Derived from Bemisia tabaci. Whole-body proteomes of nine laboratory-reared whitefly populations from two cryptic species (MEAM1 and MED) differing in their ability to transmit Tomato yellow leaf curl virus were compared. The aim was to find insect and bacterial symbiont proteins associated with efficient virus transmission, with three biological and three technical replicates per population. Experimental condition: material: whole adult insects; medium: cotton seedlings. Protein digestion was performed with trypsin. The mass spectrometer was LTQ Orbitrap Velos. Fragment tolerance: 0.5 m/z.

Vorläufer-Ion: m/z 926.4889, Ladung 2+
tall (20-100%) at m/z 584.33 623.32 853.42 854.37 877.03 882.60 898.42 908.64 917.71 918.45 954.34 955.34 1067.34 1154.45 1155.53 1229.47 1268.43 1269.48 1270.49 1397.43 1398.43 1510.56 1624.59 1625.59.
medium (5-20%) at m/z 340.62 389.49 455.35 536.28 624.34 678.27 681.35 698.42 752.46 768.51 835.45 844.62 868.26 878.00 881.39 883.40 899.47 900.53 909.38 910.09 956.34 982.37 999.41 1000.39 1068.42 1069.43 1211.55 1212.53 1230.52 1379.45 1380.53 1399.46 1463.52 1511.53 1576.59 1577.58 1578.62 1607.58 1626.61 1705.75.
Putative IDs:
1. VKNLENSLTTESFLEK, confident
Theoretical neutral mass: 1850.9626 Da | Mass error: +0.4 ppm | Explained intensity: 78% | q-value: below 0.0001 | Neutral mass: 1850.963 Da | Residues the ladder does not order: none
Annotation:
| m/z | ion |
|---|---|
| 455.35 | b4 |
| 536.28 | y4 |
| 584.33 | b5 |
| 623.32 | y5 |
| 624.34 | y5 iso1 |
| 681.35 | b6-17 |
| 698.42 | b6 |
| 752.46 | y6 |
| 853.42 | y7 |
| 854.37 | y7 iso1 |
| 877.03 | y15(2+) |
| 881.39 | b8-17 |
| 898.42 | b8 |
| 899.47 | b8 iso1 |
| 917.71 | precursor-18(2+) |
| 954.34 | y8 |
| 955.34 | y8 iso1 |
| 982.37 | b9-17 |
| 999.41 | b9 |
| 1000.39 | b9 iso1 |
| 1067.34 | y9 |
| 1068.42 | y9 iso1 |
| 1154.45 | y10 |
| 1155.53 | y10 iso1 |
| 1211.55 | b11-18 |
| 1212.53 | b11-17 |
| 1229.47 | b11 |
| 1230.52 | b11 iso1 |
| 1268.43 | y11 |
| 1269.48 | y11 iso1 |
| 1379.45 | y12-18 |
| 1380.53 | y12-17 |
| 1397.43 | y12 |
| 1398.43 | y12 iso1 |
| 1463.52 | b13 |
| 1510.56 | y13 |
| 1511.53 | y13 iso1 |
| 1576.59 | b14 |
| 1577.58 | b14 iso1 |
| 1607.58 | y14-17 |
| 1624.59 | y14 |
| 1625.59 | y14 iso1 |
| 1705.75 | b15 |